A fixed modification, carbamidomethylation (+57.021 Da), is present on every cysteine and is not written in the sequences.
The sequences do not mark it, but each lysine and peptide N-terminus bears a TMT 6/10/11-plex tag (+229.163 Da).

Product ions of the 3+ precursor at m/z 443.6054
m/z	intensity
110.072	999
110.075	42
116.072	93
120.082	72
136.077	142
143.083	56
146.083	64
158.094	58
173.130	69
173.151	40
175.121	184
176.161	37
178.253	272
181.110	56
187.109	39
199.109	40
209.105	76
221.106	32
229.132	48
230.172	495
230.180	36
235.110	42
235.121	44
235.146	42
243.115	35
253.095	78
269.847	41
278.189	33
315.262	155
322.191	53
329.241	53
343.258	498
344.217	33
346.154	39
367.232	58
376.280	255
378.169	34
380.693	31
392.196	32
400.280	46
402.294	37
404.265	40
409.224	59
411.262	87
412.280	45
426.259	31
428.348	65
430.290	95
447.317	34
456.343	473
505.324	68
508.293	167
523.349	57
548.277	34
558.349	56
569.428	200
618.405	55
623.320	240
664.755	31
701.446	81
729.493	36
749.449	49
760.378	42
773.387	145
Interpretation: LIIHDVYAR
Estimated probability: 99%
Competing matches: nothing close
Calculated mass: 1327.7815 Da
Precursor mass error: +9.7 ppm
Backbone bonds with an ion: 7 of 8
Explained peaks: H immonium (110.072), b1 (343.258), intact tag (230.172), b2 (456.343), y5 (623.320), b3 (569.428), y1 (175.121), y4 (508.293), a1 (315.262), Y immonium (136.077), b5²⁺ (411.262), internal HD (253.095), a2 (428.348), y3 (409.224), y1-NH3 (158.094), y2-NH3 (229.132), internal YA (235.110), y6 (760.378), internal DVY (378.169), y3-NH3 (392.196), y6²⁺ (380.693)

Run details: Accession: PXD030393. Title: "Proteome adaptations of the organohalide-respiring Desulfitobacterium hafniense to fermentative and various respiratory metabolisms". In terms of species, the sample is from Desulfitobacterium hafniense DCB-2. Digestion of the proteins employed trypsin. The mass spectrometer used was Orbitrap Fusion Lumos, with HCD as the fragmentation method.